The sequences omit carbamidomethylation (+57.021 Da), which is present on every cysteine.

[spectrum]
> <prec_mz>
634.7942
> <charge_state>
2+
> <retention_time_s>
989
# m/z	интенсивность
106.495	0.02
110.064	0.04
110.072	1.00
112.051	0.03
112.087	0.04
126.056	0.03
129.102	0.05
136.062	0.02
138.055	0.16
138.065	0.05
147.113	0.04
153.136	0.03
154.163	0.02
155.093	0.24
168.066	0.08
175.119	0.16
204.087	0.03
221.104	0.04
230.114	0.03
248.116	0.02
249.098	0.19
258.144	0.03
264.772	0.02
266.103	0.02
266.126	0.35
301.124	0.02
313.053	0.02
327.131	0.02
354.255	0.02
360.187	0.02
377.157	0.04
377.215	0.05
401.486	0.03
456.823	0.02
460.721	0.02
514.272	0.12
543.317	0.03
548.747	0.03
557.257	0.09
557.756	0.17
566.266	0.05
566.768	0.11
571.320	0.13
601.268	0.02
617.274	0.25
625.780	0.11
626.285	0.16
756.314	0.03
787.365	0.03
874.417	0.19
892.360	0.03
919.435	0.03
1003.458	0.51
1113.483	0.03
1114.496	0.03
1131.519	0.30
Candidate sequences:
* HQESCLHTTR | 99%
Elemental formula: C50H81N19O18S
Mass error: +0.8 ppm
Bond coverage: 6 of 9
Protein's organism: Homo sapiens
Measured neutral mass: 1267.574 Da
Peak labels: 110.072 is Imm-H; 1003.458 is y8; 266.126 is b2; 1131.519 is y9; 874.417 is y7; 249.098 is b2-NH3; 557.756 is y9-NH3²⁺; 175.119 is y1; 626.285 is precursor-NH3²⁺; 514.272 is y4; 625.780 is precursor-H2O²⁺; 557.257 is y9-H2O²⁺; 377.215 is y3; 566.266 is y9²⁺; 377.157 is b3-H2O; 112.087 is Imm-R-NH3; 892.360 is b7; 1114.496 is y9-NH3; 360.187 is y3-NH3; 248.116 is b2-H2O

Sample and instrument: Origin (species): Homo sapiens. Recorded for this sample: material: cells; extract: HLA class I bound peptides (immunoprecipitation); fraction: SCX fraction 3. Ion dissociation was performed by HCD.